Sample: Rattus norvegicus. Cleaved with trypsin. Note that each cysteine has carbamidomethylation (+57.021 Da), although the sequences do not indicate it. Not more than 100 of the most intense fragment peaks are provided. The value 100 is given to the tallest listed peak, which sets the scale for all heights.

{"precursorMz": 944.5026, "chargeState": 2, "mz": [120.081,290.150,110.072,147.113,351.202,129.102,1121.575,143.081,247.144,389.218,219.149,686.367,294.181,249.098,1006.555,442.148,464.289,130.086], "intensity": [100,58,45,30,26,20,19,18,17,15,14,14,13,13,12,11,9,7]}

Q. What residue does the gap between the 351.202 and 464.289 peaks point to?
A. Spacing 113.087 -> leucine or isoleucine (L/I), residue mass 113.084.

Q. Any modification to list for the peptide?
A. Yes; carbamylation on the N-terminus.

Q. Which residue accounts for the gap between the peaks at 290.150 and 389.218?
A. Spacing 99.068 -> valine (V), residue mass 99.068.

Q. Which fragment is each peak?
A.
imm(H)	110.072
imm(F)	120.081
y1-18	129.102
y1-17	130.086
b1	143.081
y1	147.113
FV-28 internal	219.149
FV internal	247.144
b2	290.150
y2	294.181
y3	351.202
b3	389.218
y4	464.289
y12^2	686.367
y9	1006.555
y10	1121.575

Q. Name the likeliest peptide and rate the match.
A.
* [+43.0058]-VFVQHIDVLENSLGFK (strong, 90%)